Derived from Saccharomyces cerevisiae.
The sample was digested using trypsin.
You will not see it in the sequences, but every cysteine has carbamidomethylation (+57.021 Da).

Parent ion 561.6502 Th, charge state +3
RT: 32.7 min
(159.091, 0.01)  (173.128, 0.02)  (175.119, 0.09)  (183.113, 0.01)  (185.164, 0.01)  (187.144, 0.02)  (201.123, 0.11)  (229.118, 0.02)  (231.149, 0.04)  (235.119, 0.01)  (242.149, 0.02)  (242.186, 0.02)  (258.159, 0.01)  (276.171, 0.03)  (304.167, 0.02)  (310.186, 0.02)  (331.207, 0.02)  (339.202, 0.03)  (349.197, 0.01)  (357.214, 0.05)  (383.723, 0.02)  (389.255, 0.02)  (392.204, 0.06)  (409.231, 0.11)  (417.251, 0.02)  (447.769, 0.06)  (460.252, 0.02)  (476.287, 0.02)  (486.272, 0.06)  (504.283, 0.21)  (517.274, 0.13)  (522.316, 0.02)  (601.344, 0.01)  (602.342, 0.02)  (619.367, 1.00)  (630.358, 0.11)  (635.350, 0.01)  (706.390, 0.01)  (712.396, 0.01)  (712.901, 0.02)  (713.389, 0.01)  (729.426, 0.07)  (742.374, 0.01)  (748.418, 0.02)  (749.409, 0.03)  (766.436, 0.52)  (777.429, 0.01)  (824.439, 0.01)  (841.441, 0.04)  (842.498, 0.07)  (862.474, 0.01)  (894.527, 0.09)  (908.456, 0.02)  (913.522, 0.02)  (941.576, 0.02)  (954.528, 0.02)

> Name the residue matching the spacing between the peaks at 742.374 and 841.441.
The spacing of 99.067 matches valine (V), whose residue mass is 99.068.

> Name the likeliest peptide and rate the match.
LQQEDKVIVLGEGVR
Assignment confidence: confident, 99%
Lower-ranked matches: none in contention

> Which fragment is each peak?
mz,ion
175.119,y1
331.207,y3
460.252,y4
517.274,y5
630.358,y6
729.426,y7
941.576,y9
242.149,b2
742.374,b6
841.441,b7
954.528,b8
712.396,y7-NH3

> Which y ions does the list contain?
y1, y3, y4, y5, y6, y7 and y9.